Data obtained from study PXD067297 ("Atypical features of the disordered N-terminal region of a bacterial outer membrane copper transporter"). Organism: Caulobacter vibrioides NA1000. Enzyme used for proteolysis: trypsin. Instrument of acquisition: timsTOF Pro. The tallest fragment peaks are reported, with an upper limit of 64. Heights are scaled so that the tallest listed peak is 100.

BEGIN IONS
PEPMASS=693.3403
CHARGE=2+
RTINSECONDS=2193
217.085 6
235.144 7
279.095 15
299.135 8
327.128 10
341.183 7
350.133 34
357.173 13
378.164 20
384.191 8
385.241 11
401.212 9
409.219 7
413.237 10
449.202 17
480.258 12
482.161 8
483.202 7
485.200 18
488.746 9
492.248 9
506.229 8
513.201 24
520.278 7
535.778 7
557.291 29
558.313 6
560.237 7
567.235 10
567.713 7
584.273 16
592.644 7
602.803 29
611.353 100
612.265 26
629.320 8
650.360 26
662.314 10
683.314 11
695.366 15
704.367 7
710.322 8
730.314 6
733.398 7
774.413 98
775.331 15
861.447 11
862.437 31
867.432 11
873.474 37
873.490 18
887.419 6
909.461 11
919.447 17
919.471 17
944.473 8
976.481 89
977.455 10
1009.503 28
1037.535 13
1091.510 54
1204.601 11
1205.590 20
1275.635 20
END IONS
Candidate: ADYYVYPLPER (high)
Explained intensity: 32%
Backbone bonds with an ion: 5 of 10
Protein: DUF4139 domain-containing protein (CCNA_01090, A0A0H3C8L8)
Residues: 259-269
Taxon: Caulobacter vibrioides
Observed mass: 1384.666 Da
Fragment annotation: 611.353: y(5); 774.413: y(6); 350.133: b(3); 612.265: b(5); 513.201: b(4); 873.490: y(7); 485.200: a(4); 584.273: a(5); 775.331: b(6); 401.212: y(3); 384.191: y(3)-NH3